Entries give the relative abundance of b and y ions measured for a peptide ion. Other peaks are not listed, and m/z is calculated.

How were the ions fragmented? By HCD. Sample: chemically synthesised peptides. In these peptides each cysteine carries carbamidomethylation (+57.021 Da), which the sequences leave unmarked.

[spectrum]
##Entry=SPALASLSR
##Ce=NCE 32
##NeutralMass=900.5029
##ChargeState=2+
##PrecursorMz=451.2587
Ion m/z, norm. int., assignment
175.12, 16.0, y1
185.09, 44.0, b2
256.13, 56.0, b3
262.15, 4.0, y2
369.21, 7.0, b4
375.24, 6.0, y3
407.74, 20.0, y8^2
440.25, 2.0, b5
462.27, 37.0, y4
533.30, 100.0, y5
646.39, 71.0, y6
717.43, 79.0, y7
727.40, 2.0, b8
814.48, 4.0, y8

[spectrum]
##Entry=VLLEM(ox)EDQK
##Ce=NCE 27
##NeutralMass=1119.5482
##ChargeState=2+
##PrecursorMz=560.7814
Ion m/z, norm. int., assignment
147.11, 4.0, y1
213.16, 56.0, b2
275.17, 10.0, y2
326.24, 7.0, b3
390.20, 3.0, y3
398.16, 1.0, y6^2
454.71, 33.0, y7^2
455.29, 2.0, b4
511.25, 15.0, y8^2
519.24, 5.0, y4
666.28, 17.0, y5
795.32, 41.0, y6
846.39, 4.0, b7
908.40, 100.0, y7
1021.49, 13.0, y8

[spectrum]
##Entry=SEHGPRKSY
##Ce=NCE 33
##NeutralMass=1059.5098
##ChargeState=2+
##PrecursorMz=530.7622
Ion m/z, norm. int., assignment
182.08, 11.0, y1
217.08, 5.0, b2
269.11, 6.0, y2
354.14, 16.0, b3
396.71, 6.0, b7^2
397.21, 5.0, y3
411.16, 7.0, b4
422.72, 100.0, y7^2
440.23, 8.0, b8^2
487.25, 4.0, y8^2
650.36, 19.0, y5
707.38, 75.0, y6
792.41, 6.0, b7
844.44, 23.0, y7

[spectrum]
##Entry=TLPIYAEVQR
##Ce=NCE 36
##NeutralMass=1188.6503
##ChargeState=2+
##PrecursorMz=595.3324
Ion m/z, norm. int., assignment
175.12, 8.0, y1
215.14, 8.0, b2
303.18, 2.0, y2
312.19, 2.0, b3
402.25, 9.0, y3
488.27, 5.0, y8^2
531.29, 9.0, y4
602.33, 25.0, y5
765.39, 100.0, y6
878.47, 23.0, y7
975.53, 38.0, y8

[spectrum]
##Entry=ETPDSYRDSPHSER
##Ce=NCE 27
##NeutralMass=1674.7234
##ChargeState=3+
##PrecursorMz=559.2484
Ion m/z, norm. int., assignment
175.12, 1.0, y1
231.10, 9.0, b2
264.63, 2.0, y4^2
313.16, 3.0, y5^2
356.67, 5.0, y6^2
391.19, 3.0, y3
528.25, 3.0, y4
573.77, 2.0, y9^2
617.28, 10.0, y10^2
625.31, 2.0, y5
674.80, 8.0, y11^2
712.34, 1.0, y6
723.32, 100.0, y12^2
773.85, 1.0, y13^2

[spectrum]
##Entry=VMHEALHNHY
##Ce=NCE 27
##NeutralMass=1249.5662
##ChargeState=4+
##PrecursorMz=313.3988
Ion m/z, norm. int., assignment
182.08, 40.0, y1
184.59, 2.0, b3^2
285.62, 28.0, y4^2
319.14, 31.0, y2
340.83, 100.0, y8^3
342.17, 11.0, y5^2
377.69, 9.0, y6^2
384.51, 54.0, y9^3
433.18, 44.0, y3
442.21, 19.0, y7^2
510.74, 80.0, y8^2
570.24, 26.0, y4
683.33, 8.0, y5
754.36, 20.0, y6
883.41, 13.0, y7

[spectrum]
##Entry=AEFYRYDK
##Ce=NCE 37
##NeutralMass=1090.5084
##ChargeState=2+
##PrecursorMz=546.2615
Ion m/z, norm. int., assignment
147.11, 23.0, y1
201.09, 54.0, b2
262.14, 10.0, y2
348.16, 5.0, b3
372.69, 2.0, y5^2
425.20, 10.0, y3
446.22, 26.0, y6^2
510.74, 7.0, y7^2
581.30, 17.0, y4
667.32, 9.0, b5
744.37, 56.0, y5
830.38, 2.0, b6
891.44, 100.0, y6
945.41, 16.0, b7
1020.48, 16.0, y7

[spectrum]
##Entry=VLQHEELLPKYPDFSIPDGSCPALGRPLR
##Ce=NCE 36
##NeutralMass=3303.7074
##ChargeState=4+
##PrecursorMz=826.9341
Ion m/z, norm. int., assignment
175.12, 17.0, y1
213.16, 5.0, b2
341.22, 4.0, b3
385.26, 13.0, y3
440.28, 6.0, y8^2
465.91, 2.0, y13^3
478.28, 8.0, b4
520.30, 3.0, y9^2
563.81, 2.0, y10^2
592.32, 100.0, y11^2
598.38, 3.0, y5
607.32, 12.0, b5
649.84, 10.0, y12^2
675.87, 2.0, b11^2
698.36, 89.0, y13^2
736.36, 28.0, b6
754.90, 9.0, y14^2
781.74, 1.0, y21^3
798.42, 12.0, y15^2
849.45, 32.0, b7
855.45, 3.0, b14^2
871.95, 33.0, y16^2
879.55, 6.0, y8
929.47, 8.0, y17^2
962.53, 24.0, b8
977.99, 38.0, y18^2
1059.53, 7.0, y19^2
1061.55, 1.0, b18^2
1123.57, 2.0, y20^2
1172.10, 7.0, y21^2
1183.64, 9.0, y11
1395.72, 5.0, y13

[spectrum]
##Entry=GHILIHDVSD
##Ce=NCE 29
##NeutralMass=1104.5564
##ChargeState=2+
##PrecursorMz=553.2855
Ion m/z, norm. int., assignment
134.04, 3.0, y1
195.09, 62.0, b2
221.08, 19.0, y2
308.17, 26.0, b3
320.15, 3.0, y3
336.20, 8.0, b6^2
393.72, 100.0, b7^2
421.26, 10.0, b4
435.17, 1.0, y4
443.25, 43.0, b8^2
486.77, 30.0, b9^2
524.77, 4.0, y9^2
534.34, 10.0, b5
572.23, 14.0, y5
671.40, 5.0, b6
685.32, 6.0, y6
786.43, 9.0, b7
798.40, 16.0, y7
885.49, 8.0, b8
911.48, 23.0, y8